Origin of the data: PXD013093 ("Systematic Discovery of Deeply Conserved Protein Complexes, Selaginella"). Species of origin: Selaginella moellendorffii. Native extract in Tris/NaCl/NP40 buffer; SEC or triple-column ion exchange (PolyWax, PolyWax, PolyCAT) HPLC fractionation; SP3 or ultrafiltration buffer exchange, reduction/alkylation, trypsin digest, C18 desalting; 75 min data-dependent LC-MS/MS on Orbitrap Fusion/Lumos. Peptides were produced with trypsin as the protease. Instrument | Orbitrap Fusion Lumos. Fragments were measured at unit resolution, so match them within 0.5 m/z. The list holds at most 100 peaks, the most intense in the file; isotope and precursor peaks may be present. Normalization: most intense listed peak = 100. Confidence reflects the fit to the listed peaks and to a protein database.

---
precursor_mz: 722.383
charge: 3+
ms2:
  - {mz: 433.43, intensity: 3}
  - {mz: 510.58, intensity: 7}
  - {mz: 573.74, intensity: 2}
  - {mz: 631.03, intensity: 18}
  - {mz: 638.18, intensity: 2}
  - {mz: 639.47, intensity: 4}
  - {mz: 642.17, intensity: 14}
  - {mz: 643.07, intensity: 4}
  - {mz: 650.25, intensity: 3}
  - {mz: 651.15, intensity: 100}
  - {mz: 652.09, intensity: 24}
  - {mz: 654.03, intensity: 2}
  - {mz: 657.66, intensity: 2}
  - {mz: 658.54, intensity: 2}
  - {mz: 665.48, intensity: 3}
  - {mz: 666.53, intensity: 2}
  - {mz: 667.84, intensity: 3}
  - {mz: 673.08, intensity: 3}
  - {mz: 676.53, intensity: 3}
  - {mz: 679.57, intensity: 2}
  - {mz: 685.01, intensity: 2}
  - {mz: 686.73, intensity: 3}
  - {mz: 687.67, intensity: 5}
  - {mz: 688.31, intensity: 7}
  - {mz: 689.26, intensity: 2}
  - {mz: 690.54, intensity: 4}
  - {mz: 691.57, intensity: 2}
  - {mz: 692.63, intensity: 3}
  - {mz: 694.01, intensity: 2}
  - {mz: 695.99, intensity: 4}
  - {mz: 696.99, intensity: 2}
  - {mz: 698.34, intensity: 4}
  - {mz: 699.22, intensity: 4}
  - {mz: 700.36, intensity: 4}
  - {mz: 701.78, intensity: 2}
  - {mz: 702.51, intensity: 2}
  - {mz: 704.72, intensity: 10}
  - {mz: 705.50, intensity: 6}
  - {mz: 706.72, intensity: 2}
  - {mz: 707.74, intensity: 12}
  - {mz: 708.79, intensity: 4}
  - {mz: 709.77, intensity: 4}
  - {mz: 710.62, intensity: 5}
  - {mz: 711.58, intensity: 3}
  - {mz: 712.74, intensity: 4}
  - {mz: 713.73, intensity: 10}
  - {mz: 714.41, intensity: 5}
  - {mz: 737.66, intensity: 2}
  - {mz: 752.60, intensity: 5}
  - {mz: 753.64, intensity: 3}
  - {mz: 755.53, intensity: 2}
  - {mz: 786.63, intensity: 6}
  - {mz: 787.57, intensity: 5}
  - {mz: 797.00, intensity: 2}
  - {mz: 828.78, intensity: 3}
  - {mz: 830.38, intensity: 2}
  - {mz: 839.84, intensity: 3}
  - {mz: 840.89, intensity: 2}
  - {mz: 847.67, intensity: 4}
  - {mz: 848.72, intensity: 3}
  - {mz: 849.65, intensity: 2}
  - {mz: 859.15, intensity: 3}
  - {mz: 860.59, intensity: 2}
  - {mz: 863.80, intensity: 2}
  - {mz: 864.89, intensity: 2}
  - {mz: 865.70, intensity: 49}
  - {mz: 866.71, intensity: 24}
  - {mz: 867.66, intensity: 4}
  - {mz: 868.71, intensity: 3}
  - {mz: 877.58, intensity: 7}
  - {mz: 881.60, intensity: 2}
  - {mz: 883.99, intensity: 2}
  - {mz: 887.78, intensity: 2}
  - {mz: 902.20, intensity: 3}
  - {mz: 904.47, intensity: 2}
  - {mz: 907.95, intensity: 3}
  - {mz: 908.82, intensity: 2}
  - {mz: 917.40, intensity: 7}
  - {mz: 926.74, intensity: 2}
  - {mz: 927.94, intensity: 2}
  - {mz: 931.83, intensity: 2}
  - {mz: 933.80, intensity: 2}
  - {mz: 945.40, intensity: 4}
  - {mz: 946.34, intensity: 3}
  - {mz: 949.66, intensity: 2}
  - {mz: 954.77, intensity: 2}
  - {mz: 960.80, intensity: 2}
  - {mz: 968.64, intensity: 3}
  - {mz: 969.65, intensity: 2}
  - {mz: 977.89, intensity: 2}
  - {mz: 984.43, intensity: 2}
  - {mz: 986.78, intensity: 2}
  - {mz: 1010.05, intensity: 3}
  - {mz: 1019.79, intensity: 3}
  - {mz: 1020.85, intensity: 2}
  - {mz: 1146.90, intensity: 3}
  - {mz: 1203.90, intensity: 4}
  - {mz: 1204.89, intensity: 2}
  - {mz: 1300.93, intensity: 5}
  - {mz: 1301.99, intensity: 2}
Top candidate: AKNPLDLLPPSPM[+15.9949]VLDDWK
How sure: 99%
Modifications: oxidation on M13; Chemical formula: C99H157N23O29S; Monoisotopic mass: 2164.1238 Da; Cleavages seen: 5 of 18; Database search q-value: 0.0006; Residues whose order the peaks leave open: A1-D6, P9-S11, P12-V14, L15-K19
What each peak is:
651.15,y11²⁺
865.70,b8
866.71,b8 M+1
642.17,y11-H2O²⁺
707.74,y12²⁺
752.60,b7
639.47,b6
1146.90,b11
753.64,b7 M+1
676.53,y5